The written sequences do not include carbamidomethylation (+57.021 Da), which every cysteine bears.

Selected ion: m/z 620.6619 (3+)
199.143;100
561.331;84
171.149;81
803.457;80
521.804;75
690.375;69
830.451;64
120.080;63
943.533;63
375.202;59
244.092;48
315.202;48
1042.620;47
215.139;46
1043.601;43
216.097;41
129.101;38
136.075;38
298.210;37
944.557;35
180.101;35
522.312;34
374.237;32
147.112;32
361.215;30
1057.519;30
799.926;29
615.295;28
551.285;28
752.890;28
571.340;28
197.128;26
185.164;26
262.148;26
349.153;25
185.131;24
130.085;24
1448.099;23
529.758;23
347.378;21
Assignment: NELTDKNLELETVVSR
Match confidence: good
PTMs: none
Formula: C78H134N22O30
Precursor mass error: +0.1 ppm
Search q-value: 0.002
Protein: TPR_MLP1_2 domain-containing protein (npp-21, Q5WRT9)
Protein positions: 85-100
Taxon: Caenorhabditis elegans
Order not fixed by the main ion series: N1-E2, L3-E9, T12-V13, S15-R16
Assigned peaks: 561.331: y5 | 803.457: y7 | 690.375: y6 | 244.092: b2 | 216.097: a2 | 361.215: y3 | 1057.519: b9 | 799.926: b14 2+ | 262.148: y2

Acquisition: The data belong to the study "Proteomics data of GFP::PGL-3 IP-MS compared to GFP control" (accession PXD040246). Biological source: Caenorhabditis elegans. The sample: material: embryos; treatment: heat stress (26 °C); extract: GFP-Trap immunoprecipitation. Enzymatic digestion was performed using trypsin. Acquired on Orbitrap Exploris 480 with HCD.